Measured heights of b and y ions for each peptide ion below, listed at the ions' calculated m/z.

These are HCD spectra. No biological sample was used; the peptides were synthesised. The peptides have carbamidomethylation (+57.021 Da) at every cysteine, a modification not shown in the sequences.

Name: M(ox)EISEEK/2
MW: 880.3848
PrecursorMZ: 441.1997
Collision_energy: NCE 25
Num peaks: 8
147.113 30 y_1
276.155 48 y_2
277.085 39 b_2
390.169 40 b_3
405.198 7 y_3
492.230 100 y_4
605.314 99 y_5
734.357 19 y_6

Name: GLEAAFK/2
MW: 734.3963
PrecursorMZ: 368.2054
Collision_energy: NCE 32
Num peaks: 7
147.113 47 y_1
171.113 37 b_2
294.181 58 y_2
339.695 4 y_6++
365.218 34 y_3
436.255 39 y_4
565.298 100 y_5

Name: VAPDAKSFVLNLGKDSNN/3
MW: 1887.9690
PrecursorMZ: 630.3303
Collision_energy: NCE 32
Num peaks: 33
133.061 24 y_1
171.113 61 b_2
247.104 4 y_2
268.166 1 b_3
334.136 2 y_3
335.182 1 b_7++
374.185 3 y_7++
408.716 2 b_8++
431.207 2 y_8++
449.163 4 y_4
454.230 3 b_5
487.749 3 y_9++
571.814 2 b_11++
577.258 12 y_5
582.325 2 b_6
634.279 100 y_6
669.357 2 b_7
718.381 5 y_13++
747.363 37 y_7
753.899 9 y_14++
811.413 6 y_15++
816.425 11 b_8
859.939 29 y_16++
861.406 37 y_8
895.458 3 y_17++
915.493 10 b_9
974.490 16 y_9
1028.578 3 b_10
1073.559 4 y_10
1142.620 4 b_11
1220.627 3 y_11
1307.659 6 y_12
1435.754 1 y_13